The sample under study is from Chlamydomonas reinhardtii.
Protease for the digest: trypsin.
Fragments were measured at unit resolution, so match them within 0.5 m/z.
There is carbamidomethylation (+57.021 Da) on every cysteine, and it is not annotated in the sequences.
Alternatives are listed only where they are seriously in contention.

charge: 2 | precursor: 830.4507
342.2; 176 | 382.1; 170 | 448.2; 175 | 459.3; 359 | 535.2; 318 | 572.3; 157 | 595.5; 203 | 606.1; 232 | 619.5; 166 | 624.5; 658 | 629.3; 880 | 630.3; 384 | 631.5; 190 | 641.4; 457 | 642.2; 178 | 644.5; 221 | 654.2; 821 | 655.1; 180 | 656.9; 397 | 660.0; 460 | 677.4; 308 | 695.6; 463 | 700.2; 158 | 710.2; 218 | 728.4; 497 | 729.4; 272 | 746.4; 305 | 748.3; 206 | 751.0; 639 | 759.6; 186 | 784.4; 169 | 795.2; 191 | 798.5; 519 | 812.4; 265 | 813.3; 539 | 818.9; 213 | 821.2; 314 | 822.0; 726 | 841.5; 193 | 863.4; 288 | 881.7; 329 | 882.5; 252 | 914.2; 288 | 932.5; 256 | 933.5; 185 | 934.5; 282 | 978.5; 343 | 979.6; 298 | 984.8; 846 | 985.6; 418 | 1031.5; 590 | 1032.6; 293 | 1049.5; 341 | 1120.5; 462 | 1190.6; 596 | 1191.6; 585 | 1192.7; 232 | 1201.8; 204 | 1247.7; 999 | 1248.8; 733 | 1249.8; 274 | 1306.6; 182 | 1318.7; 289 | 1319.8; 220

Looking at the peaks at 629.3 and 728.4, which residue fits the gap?
Gap: 99.1 | Match: valine (V) | Residue mass: 99.1

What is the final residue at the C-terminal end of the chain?
Arginine (R)

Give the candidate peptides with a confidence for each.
{"AAQAAGPDHLVGLGNLR": "very high"}

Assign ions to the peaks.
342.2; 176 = b4 | 382.1; 170 = ? | 448.2; 175 = ? | 459.3; 359 = y4 | 535.2; 318 = ? | 572.3; 157 = y5 | 595.5; 203 = ? | 606.1; 232 = ? | 619.5; 166 = ? | 624.5; 658 = y12++ | 629.3; 880 = y6 | 630.3; 384 = y6 iso1 | 631.5; 190 = ? | 641.4; 457 = ? | 642.2; 178 = ? | 644.5; 221 = ? | 654.2; 821 = ? | 655.1; 180 = ? | 656.9; 397 = ? | 660.0; 460 = y13++ | 677.4; 308 = ? | 695.6; 463 = y14++ | 700.2; 158 = ? | 710.2; 218 = ? | 728.4; 497 = y7 | 729.4; 272 = y7 iso1 | 746.4; 305 = ? | 748.3; 206 = ? | 751.0; 639 = ? | 759.6; 186 = y15++ | 784.4; 169 = ? | 795.2; 191 = y16++ | 798.5; 519 = ? | 812.4; 265 = ? | 813.3; 539 = ? | 818.9; 213 = ? | 821.2; 314 = parent-H2O++ | 822.0; 726 = ? | 841.5; 193 = y8 | 863.4; 288 = ? | 881.7; 329 = ? | 882.5; 252 = ? | 914.2; 288 = ? | 932.5; 256 = b10 | 933.5; 185 = b10 iso1 | 934.5; 282 = ? | 978.5; 343 = y9 | 979.6; 298 = ? | 984.8; 846 = ? | 985.6; 418 = ? | 1031.5; 590 = b11 | 1032.6; 293 = b11 iso1 | 1049.5; 341 = ? | 1120.5; 462 = ? | 1190.6; 596 = y11 | 1191.6; 585 = ? | 1192.7; 232 = ? | 1201.8; 204 = ? | 1247.7; 999 = y12 | 1248.8; 733 = y12 iso1 | 1249.8; 274 = ? | 1306.6; 182 = ? | 1318.7; 289 = y13 | 1319.8; 220 = y13 iso1

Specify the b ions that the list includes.
b4, b10 and b11.

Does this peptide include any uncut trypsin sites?
None present.

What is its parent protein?
Large ribosomal subunit protein uL15/eL18 domain-containing protein (CHLRE_11g476800v5, A0A2K3D8F3), residues 105 to 121.

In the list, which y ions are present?
y4, y5, y6, y7, y8, y9, y11, y12, y13, y14, y15 and y16.